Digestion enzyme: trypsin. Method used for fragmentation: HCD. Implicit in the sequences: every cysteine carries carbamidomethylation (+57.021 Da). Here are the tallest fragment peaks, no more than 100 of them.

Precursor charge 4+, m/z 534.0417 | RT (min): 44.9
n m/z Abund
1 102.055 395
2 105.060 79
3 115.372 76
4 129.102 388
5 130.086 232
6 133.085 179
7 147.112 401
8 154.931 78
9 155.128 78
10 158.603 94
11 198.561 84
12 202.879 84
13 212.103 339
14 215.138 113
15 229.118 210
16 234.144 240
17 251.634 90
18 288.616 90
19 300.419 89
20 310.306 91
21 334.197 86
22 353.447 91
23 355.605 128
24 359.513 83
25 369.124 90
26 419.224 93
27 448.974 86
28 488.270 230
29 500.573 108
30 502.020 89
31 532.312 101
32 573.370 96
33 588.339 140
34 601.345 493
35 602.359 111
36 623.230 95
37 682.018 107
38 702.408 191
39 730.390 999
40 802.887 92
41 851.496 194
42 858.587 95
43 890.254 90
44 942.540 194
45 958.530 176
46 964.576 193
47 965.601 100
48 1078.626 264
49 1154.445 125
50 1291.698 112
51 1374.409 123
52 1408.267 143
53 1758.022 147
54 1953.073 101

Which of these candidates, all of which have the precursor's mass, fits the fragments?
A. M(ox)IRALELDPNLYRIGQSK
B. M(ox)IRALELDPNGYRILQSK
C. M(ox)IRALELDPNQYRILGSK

Candidate A.

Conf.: 99%
Matched peaks:
147.112,y1 +K
234.144,y2 +S
419.224,y4 +GQ
532.312,y5 +I
964.576,y8 +LYR
588.339,y10^2 +PN
488.270,b4
601.345,b5 +L
730.390,b6 +E
129.102,y1-18
130.086,y1-17
102.055,imm. E